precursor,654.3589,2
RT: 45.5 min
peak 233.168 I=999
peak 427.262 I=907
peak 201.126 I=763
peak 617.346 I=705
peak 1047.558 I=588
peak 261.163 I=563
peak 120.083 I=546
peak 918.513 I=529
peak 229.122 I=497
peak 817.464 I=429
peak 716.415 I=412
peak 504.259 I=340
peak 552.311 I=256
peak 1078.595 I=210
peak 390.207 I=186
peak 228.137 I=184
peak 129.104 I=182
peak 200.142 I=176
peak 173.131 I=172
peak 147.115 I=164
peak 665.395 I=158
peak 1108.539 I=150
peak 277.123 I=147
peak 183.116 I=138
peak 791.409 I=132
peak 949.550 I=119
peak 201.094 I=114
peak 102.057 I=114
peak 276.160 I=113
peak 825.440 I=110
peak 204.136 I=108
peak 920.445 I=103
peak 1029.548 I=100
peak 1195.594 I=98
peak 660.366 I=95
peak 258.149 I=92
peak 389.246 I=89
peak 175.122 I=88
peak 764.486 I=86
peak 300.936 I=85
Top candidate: LFETTVINTGGR (0.99)
Mods: none
Precursor error: +11.6 ppm
Protein match: Osmotically inducible protein C (CNY62_09970, A0A1D2LZ74)
Protein positions: 4-15
Precursor neutral mass: 1306.703 Da
Matched peaks:
| m/z | ion |
|---|---|
| 175.12 | y1 |
| 504.26 | y5 |
| 617.35 | y6 |
| 716.42 | y7 |
| 817.46 | y8 |
| 918.51 | y9 |
| 1047.56 | y10 |
| 261.16 | b2 |
| 390.21 | b3 |
| 1029.55 | y10-H2O |
| 233.17 | a2 |
| 173.13 | internal TV-CO |
| 183.12 | internal TV-H2O |
| 200.14 | internal IN-CO |
| 201.13 | internal TV |
| 228.14 | internal IN |
| 277.12 | internal FE |
| 102.06 | E immonium |
| 120.08 | F immonium |
Probably co-isolated: VEEGQVIYIEK, 2+, precursor 653.86. Ions: y1 147.12, b2 229.12, y2 276.16, y3 389.25, y4 552.31, y5 665.40, y8 949.55, y9 1078.60

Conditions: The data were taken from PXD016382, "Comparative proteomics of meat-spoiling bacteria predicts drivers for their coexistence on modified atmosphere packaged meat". The sample: material: bacterial cells; medium: meat simulation medium; time: exponential growth phase. Peptides were generated by digestion with trypsin. Instrument: Q Exactive HF-X, HCD.